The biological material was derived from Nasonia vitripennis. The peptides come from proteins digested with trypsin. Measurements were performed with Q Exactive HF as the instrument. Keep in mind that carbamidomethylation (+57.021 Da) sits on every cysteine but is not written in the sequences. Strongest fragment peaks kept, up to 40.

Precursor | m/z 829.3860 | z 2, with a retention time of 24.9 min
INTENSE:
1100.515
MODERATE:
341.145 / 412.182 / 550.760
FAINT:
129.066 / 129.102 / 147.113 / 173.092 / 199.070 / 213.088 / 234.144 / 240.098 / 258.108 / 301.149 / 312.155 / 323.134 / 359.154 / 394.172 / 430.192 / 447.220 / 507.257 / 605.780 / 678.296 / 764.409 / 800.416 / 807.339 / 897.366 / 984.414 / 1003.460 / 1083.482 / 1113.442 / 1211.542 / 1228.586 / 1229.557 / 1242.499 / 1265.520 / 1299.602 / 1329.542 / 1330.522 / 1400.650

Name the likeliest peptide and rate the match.
EQTAQPPVEASNACR [99%]

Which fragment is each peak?
internal TA	173.092
b2-H2O+	240.098
b2+	258.108
internal QTA	301.149
b3-H2O+	341.145
b3+	359.154
b4-H2O+	412.182
b4+	430.192
y10++	550.760
y11-H2O++	605.780
y6+	678.296
y7+	807.339
y9+	1003.460
y10-NH3+	1083.482
y10+	1100.515
y11-NH3+	1211.542
y12+	1299.602
y13+	1400.650